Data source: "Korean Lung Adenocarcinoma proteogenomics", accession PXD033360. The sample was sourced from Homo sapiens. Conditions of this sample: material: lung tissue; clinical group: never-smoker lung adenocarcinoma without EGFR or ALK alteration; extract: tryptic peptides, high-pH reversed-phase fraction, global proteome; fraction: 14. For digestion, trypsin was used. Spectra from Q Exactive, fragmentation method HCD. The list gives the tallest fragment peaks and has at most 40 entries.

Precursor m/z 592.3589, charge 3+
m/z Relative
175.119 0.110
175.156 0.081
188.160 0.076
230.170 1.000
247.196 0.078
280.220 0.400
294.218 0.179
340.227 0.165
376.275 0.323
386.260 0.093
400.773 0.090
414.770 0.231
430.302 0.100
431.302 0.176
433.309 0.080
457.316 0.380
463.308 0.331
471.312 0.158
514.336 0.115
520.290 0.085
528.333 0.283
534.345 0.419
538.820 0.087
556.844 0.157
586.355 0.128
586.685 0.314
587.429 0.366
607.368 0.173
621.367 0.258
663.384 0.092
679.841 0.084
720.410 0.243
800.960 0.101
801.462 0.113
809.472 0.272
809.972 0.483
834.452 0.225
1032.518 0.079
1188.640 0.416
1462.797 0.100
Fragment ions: y1 (376.275); y2 (463.308); y3 (534.345); y4 (663.384); y5 (720.410); y6 (834.452); y10 (1188.640); b1 (587.429); b1++ (294.218); b3++ (386.260); b4++ (414.770); b5++ (471.312); b6++ (528.333); b7++ (556.844); b8++ (621.367); p-H2O+++ (586.355); p-NH3+++ (586.685); intact tag (230.170)
Best hit: (+229.16)-K(+229.16)PSGLNGEASK(+229.16), 99%
Formula: C69[13C]12H138N17[15N]3O23
Calculated mass: 1774.0557 Da
Precursor mass error: -0.5 ppm
Explained intensity: 60%
Backbone bonds with an ion: 9 of 10
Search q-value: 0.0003
Protein's organism: Homo sapiens
Measured neutral mass: 1774.055 Da
Residues whose order the peaks leave open: P2-S3